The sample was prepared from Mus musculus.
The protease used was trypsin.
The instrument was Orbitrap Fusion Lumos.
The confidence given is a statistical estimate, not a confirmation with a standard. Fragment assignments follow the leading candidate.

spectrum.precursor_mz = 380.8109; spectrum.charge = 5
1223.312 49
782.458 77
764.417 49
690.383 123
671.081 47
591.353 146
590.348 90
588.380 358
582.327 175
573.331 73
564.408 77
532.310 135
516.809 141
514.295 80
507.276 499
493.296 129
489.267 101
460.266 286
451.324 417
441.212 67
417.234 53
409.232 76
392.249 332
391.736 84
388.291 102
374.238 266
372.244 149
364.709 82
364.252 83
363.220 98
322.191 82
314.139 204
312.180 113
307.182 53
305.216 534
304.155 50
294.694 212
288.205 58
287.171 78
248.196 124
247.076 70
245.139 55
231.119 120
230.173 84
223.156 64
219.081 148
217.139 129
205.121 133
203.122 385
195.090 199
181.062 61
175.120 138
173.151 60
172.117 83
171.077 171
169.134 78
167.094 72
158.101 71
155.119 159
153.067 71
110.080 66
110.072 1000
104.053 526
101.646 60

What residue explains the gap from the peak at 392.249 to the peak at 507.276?
The interval measures 115.027 and matches aspartate (D), residue mass 115.027.

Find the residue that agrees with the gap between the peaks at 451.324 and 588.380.
For a gap of 137.056, the match is histidine (H), with residue mass 137.059.

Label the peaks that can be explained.
| m/z | ion |
|---|---|
| 104.053 | imm. M |
| 110.072 | imm. H |
| 167.094 | int. HG-CO |
| 195.090 | int. HG |
| 203.122 | int. MV-CO |
| 219.081 | int. DM-CO |
| 231.119 | int. MV |
| 247.076 | int. DM |
| 294.694 | y2²⁺ |
| 305.216 | cleaved tag |
| 307.182 | y5³⁺ |
| 363.220 | y3²⁺ |
| 364.252 | a1 |
| 391.736 | y4²⁺ |
| 392.249 | b1 |
| 451.324 | y1 |
| 460.266 | y5²⁺ |
| 489.267 | b2-H2O |
| 507.276 | b2 |
| 516.809 | y6²⁺ |
| 582.327 | y7²⁺ |
| 588.380 | y2 |
| 782.458 | y4 |

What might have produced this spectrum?
[+304.2071]-SDMVMIHGHHK[+304.2071] (0.99)